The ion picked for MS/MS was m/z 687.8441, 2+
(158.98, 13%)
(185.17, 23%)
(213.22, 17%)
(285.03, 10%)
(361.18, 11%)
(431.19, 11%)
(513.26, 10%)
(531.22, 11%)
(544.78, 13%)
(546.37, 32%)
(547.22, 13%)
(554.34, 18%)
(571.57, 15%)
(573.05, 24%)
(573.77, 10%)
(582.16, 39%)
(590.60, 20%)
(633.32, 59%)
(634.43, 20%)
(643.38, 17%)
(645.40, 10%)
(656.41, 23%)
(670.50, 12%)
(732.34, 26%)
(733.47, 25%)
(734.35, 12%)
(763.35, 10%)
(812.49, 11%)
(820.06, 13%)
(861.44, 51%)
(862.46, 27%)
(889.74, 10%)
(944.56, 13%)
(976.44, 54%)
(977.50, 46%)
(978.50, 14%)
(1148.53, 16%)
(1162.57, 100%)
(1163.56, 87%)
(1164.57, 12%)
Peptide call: LVWDEVSGQWR (0.99)
Chemical formula: C63H91N17O18 | Calculated mass: 1373.6728 Da | Precursor error: +0.6 ppm | Explained intensity: 63% | Bonds covered: 7 of 10 | From protein: Ribosome biogenesis regulatory protein homolog (RRS1, Q15050) | Protein positions: 131-141 | Precursor neutral mass: 1373.674 Da
Peak annotations: 361.18 y2; 546.37 y4; 633.32 y5; 732.34 y6; 861.44 y7; 431.19 y7++; 976.44 y8; 1162.57 y9; 582.16 y9++; 213.22 b2; 643.38 b5; 185.17 a2; 158.98 immonium W; 547.22 y4 13C; 634.43 y5 13C; 862.46 y7 13C; 1163.56 y9 13C

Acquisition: This one is from Homo sapiens. Conditions of this sample: strain: HEK293 Flp-In T-REx; material: centrosome-nucleus complexes; extract: streptavidin pull-down (BioID). Protein digestion was performed with trypsin. Recorded with CID fragmentation (instrument: Orbitrap Fusion). Fragment masses are of low resolution, good to about 0.5 m/z.